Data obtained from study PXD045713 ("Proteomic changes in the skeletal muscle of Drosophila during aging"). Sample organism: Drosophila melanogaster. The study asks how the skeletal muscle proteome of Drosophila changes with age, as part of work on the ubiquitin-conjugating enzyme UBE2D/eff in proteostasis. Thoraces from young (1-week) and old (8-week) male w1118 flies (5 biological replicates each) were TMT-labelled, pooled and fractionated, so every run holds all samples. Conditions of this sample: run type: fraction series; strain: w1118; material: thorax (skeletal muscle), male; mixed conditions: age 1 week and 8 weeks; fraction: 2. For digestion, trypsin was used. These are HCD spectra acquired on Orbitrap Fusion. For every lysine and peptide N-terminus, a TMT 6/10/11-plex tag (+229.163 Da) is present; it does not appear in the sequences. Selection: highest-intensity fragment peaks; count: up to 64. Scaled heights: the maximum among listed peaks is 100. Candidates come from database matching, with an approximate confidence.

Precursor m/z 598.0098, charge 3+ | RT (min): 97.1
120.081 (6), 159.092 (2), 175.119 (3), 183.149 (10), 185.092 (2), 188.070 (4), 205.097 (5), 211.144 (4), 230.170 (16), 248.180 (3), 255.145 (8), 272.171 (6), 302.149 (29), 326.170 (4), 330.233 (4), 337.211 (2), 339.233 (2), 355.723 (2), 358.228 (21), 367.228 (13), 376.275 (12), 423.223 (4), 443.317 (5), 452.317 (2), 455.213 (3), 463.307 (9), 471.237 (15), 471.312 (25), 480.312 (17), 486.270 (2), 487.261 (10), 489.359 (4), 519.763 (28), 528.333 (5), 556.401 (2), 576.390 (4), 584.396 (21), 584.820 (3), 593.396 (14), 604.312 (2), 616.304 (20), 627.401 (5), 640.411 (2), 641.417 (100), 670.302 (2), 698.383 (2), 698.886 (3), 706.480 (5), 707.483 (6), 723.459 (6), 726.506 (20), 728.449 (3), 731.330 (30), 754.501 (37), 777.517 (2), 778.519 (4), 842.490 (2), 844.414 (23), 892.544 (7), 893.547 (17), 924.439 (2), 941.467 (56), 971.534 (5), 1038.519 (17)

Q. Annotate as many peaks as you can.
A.
- 175.119: y1 +R
- 272.171: y2 +P
- 487.261: y4 +SQ
- 616.304: y5 +E
- 731.330: y6 +D
- 844.414: y7 +L
- 941.467: y8 +P
- 471.237: y8 2+
- 1038.519: y9 +P
- 519.763: y9 2+
- 358.228: b1 +Q
- 471.312: b2 +L
- 584.396: b3 +L
- 641.417: b4 +G
- 754.501: b5 +L
- 255.145: y2-NH3
- 924.439: y8-NH3
- 330.233: a1
- 443.317: a2
- 556.401: a3
- 726.506: a5
- 183.149: internal-LP-CO
- 211.144: internal-LP
- 326.170: internal-PLD
- 423.223: internal-PPLD
- 455.213: internal-PLDE
- 670.302: internal-PLDESQ
- 230.170: whole tag

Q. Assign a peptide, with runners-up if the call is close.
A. QLLGLPPLDESQPR, probability 99%

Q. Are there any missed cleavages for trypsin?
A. Missed cleavages: none.